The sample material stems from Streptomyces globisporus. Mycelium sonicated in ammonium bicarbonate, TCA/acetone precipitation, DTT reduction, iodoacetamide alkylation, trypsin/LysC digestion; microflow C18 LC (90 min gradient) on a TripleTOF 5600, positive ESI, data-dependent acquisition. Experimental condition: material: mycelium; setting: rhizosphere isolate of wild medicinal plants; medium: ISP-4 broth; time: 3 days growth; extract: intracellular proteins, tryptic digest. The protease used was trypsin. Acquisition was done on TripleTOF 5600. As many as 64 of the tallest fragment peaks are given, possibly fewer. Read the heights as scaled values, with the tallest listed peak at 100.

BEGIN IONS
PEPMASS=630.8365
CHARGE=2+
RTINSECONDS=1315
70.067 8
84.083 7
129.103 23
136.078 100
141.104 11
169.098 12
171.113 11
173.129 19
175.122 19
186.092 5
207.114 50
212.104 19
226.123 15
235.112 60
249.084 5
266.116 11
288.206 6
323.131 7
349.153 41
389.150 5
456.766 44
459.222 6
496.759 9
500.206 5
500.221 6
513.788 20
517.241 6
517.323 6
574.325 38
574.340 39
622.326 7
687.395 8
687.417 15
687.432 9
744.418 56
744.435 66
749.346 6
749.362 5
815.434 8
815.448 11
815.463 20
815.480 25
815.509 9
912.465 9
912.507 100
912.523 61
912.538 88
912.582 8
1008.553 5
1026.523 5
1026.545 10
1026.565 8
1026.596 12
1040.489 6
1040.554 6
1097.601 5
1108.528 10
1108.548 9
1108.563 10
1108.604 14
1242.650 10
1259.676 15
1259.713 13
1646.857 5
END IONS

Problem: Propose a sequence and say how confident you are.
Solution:
1. YANPAGLGTQIR	very strong

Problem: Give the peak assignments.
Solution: 70.067 [immonium P], 136.078 [immonium Y], 141.104 [int PA-CO], 169.098 [int PA], 171.113 [int GL], 175.122 [y1], 207.114 [a2], 212.104 [int NP], 235.112 [b2], 288.206 [y2], 349.153 [b3], 456.766 [y9++], 500.221 [b5-NH3], 513.788 [y10++], 517.241 [b5], 574.325 [y5], 622.326 [prec-NH3++], 687.417 [y6], 744.435 [y7], 815.480 [y8], 912.523 [y9], 1008.553 [y10-H2O], 1026.565 [y10], 1097.601 [y11]

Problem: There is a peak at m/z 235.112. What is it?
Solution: The peak at m/z 235.112 belongs to b2, i.e. the first 2 residues (YA), charge 1+.